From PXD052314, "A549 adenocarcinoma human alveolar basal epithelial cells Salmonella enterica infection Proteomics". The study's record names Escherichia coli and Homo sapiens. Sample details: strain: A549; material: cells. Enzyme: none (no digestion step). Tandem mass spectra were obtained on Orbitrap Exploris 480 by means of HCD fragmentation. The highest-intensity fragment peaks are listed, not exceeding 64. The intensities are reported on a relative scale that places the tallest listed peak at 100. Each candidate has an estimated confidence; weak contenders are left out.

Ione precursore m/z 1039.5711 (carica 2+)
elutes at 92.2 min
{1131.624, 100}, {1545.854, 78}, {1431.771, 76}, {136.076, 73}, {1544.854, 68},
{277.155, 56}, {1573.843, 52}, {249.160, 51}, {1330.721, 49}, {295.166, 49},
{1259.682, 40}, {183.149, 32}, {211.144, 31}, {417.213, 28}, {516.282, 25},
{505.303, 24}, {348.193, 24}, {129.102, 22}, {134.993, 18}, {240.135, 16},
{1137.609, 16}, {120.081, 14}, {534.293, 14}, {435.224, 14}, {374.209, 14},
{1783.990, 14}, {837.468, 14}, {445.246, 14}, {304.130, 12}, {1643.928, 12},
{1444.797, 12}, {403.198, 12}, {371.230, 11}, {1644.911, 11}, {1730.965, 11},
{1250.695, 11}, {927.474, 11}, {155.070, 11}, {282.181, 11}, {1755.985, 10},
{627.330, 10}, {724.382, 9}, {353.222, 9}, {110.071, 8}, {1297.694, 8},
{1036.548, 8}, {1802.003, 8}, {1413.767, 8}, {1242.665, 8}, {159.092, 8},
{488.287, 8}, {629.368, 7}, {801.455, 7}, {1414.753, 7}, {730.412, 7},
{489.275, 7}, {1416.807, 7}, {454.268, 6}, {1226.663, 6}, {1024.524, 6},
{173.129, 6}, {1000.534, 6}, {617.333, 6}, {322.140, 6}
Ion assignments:
m/z 136.08: imm(Y)
m/z 183.15: int. PI-CO
m/z 211.14: int. PI
m/z 249.16: a2
m/z 277.16: b2
m/z 295.17: y2
m/z 304.13: int. YAS-H2O
m/z 322.14: int. YAS
m/z 348.19: b3
m/z 371.23: int. ASVL
m/z 374.21: int. PIY
m/z 417.21: b4-H2O
m/z 435.22: b4
m/z 505.30: y4
m/z 516.28: b5-H2O
m/z 534.29: b5
m/z 627.33: int. PRLME
m/z 629.37: b6-H2O
m/z 724.38: int. PRLMEP
m/z 730.41: b7-H2O
m/z 801.46: b8-H2O
m/z 1131.62: y9
m/z 1242.67: y10-NH3
m/z 1259.68: y10
m/z 1330.72: y11
m/z 1413.77: y12-H2O
m/z 1414.75: y12-NH3
m/z 1416.81: a13
m/z 1431.77: y12
m/z 1444.80: b13
m/z 1544.85: y13
m/z 1545.85: a14
m/z 1573.84: b14
m/z 1643.93: y14
m/z 1730.97: y15
m/z 1755.99: a16
m/z 1783.99: b16
m/z 1802.00: y16
Possible peptides:
  LYASVLTAQPRLMEPIYL	99%
Mods: none; From protein: Elongation factor 2 (EEF2, P13639); Protein's organism: Homo sapiens; Measured neutral mass: 2077.128 Da; Residues whose order the peaks leave open: L1-Y2, P10-M13, P15-I16, Y17-L18